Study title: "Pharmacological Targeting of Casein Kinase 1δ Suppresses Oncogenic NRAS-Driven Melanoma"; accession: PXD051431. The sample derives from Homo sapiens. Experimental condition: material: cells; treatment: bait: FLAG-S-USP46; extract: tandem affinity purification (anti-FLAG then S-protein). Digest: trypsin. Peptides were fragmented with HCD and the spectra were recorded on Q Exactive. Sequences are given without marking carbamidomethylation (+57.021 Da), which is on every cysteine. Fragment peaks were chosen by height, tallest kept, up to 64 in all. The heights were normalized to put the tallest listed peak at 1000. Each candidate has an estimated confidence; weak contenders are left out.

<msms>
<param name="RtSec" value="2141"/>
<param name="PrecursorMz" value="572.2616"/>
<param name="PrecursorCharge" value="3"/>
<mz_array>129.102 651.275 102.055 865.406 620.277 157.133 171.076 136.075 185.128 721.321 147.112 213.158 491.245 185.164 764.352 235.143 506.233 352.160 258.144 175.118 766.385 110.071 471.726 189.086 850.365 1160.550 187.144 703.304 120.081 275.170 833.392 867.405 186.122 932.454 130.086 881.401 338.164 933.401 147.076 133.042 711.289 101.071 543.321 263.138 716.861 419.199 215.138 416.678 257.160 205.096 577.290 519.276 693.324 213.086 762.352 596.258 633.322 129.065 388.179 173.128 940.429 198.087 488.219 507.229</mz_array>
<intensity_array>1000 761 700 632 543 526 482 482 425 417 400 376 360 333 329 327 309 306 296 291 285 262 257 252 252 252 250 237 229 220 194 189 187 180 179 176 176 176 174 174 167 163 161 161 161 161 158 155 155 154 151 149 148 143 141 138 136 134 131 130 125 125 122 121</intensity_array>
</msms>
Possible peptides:
* RDFSNTETLCSEQK [almost certain, 99%]
Modifications: only the fixed ones
Formula: C69H111N21O28S
Explained intensity: 49%
Backbone bonds with an ion: 10 of 13
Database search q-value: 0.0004
Protein match: Ubiquitin carboxyl-terminal hydrolase 46 (USP46, P62068)
Residues: 213-226
Taxon: Homo sapiens
Precursor neutral mass: 1713.763 Da
Specificity: one end was not made by the enzyme
Residues the ladder does not order: R1-F3, S11-E12
Fragment matches:
- 101.071: immonium Q
- 102.055: immonium E
- 120.081: immonium F
- 129.102: y1-H2O
- 130.086: y1-NH3
- 133.042: immonium C(cam)
- 147.112: y1
- 257.160: y2-H2O
- 258.144: y2-NH3
- 275.170: y2
- 352.160: b6-H2O++
- 416.678: b7-H2O++
- 419.199: b3
- 488.219: b4-H2O
- 491.245: y4
- 506.233: b4
- 620.277: b5
- 651.275: y5
- 693.324: a6
- 703.304: b6-H2O
- 721.321: b6
- 764.352: y6
- 850.365: b7
- 865.406: y7
- 933.401: b8-H2O